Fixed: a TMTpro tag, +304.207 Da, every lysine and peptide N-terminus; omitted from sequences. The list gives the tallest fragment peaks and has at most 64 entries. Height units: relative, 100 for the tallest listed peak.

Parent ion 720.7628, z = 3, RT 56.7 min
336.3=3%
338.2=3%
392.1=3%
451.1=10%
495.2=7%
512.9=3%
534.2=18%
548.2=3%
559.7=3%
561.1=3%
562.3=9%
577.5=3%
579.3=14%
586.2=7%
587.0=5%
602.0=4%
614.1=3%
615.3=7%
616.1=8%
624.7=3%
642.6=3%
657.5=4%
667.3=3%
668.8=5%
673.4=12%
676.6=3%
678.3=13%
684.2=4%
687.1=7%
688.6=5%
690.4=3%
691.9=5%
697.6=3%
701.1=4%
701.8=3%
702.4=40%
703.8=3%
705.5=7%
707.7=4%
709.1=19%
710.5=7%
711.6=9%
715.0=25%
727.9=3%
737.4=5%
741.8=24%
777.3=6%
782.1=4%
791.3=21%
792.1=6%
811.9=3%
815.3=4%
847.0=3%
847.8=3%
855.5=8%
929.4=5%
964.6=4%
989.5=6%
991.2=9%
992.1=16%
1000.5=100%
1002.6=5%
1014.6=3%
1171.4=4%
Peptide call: KHDEINHVQK (near certain, 99%)
Modified residues: only the fixed ones
Formula: C77[13C]21H161N21[15N]6O26
Monoisotopic mass: 2159.2633 Da
Mass error: +1.5 ppm
Backbone bonds with an ion: 7 of 9
Source protein: Histone acetyltransferase KAT8 (KAT8, Q9H7Z6)
Protein positions: 145-154
Neutral mass: 2159.267 Da
Ion assignments:
- y1, 451.1
- y2-NH3, 562.3
- y2, 579.3
- b5++, 616.1
- b6++, 673.4
- y3, 678.3
- p-H2O+++, 715.0
- b1, 737.4
- b7++, 741.8
- b8++, 791.3
- y4, 815.3
- b9++, 855.5
- y5, 929.4
- b3, 989.5

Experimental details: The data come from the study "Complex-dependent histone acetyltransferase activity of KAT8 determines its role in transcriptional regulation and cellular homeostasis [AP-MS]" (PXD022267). Origin (species): Homo sapiens. Enzyme: trypsin. Measured on Orbitrap Fusion Lumos (CID). Expect fragment mass errors of up to 0.5 m/z.